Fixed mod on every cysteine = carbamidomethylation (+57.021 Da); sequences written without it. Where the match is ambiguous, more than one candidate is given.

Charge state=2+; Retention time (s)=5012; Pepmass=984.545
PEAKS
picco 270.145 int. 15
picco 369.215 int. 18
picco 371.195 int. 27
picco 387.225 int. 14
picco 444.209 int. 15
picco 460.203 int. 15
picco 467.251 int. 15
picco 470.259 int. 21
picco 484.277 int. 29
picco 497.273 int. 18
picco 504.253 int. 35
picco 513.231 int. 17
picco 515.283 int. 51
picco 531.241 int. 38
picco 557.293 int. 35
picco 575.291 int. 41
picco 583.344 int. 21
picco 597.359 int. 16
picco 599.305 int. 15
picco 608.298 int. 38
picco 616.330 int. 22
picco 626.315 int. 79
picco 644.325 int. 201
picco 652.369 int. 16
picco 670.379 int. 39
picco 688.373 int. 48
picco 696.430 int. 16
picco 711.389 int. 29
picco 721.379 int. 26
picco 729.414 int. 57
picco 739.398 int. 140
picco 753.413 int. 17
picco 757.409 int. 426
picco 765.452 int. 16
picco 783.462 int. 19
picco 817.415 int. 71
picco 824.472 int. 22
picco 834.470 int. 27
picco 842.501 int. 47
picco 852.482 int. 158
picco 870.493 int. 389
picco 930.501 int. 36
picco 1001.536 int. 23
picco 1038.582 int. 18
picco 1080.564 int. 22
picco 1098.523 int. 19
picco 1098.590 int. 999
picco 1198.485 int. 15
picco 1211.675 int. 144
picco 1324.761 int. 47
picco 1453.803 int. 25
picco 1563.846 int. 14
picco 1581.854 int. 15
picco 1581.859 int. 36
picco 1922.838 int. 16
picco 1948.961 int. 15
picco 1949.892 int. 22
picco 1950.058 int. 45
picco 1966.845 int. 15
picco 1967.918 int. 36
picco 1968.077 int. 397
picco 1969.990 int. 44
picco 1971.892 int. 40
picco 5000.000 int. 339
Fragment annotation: 504.253: y4, 575.291: y5, 688.373: y6, 817.415: y7, 930.501: y8, 1001.536: y9, 1098.590: y10, 1211.675: y11, 1324.761: y12, 1453.803: y13, 1581.859: y14, 387.225: b4, 515.283: b5, 644.325: b6, 757.409: b7, 870.493: b8, 1038.582: b10, 1563.846: y14-H2O, 270.145: b3-H2O, 369.215: b4-H2O, 497.273: b5-H2O, 626.315: b6-H2O, 739.398: b7-H2O, 852.482: b8-H2O, 616.330: a6, 729.414: a7, 842.501: a8, 1968.077: prec, 371.195: int QEL, 444.209: int SVQE, 470.259: int VQEL, 484.277: int QELI
Likeliest peptide: LSSVQELIPALELANSQR
Reliability: 0.50
Other possibilities: ISSVQELIPALELANSQR [0.50]
Measured neutral mass: 1967.075 Da

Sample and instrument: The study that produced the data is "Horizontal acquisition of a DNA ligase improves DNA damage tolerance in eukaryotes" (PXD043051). Sample from Adineta vaga. The sample: material: whole animal soluble protein extract. The proteins were cleaved with trypsin. Acquired on timsTOF Pro.